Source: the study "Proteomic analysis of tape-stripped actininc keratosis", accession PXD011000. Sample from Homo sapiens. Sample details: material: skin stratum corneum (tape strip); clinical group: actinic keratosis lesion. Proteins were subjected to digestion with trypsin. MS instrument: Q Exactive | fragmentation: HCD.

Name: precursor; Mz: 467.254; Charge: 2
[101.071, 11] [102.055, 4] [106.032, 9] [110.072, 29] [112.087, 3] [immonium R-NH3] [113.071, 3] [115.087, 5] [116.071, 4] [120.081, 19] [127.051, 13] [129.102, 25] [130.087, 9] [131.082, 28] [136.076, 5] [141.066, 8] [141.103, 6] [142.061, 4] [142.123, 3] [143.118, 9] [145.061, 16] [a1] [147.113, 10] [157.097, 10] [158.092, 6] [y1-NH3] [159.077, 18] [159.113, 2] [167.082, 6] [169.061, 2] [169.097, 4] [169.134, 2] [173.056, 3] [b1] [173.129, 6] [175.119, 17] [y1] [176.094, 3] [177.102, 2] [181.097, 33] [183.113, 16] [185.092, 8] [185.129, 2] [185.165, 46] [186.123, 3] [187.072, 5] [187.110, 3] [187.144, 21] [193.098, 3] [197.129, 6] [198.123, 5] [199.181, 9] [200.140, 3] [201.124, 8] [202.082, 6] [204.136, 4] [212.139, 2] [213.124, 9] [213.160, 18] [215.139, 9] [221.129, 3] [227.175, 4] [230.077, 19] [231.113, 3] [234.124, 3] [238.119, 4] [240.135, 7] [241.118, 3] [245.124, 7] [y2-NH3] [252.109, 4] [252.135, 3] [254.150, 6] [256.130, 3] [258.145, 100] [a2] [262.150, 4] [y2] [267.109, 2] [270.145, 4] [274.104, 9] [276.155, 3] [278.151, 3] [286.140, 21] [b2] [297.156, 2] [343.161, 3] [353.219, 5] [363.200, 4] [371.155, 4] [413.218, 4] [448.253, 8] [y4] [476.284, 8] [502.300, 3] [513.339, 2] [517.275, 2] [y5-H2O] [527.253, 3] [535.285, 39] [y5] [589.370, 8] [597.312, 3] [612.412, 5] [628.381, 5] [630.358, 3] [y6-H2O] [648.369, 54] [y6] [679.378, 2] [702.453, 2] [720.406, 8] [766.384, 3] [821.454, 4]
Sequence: (cam)-DLLSSVSR
Confidence in the match: highly likely, 85%
PTMs: carbamidomethylation on the N-terminus | Theoretical neutral mass: 932.4927 Da | Protein match: Annexin A7 (ANXA7, P20073) | Species: Homo sapiens | Order not fixed by the main ion series: S5-V6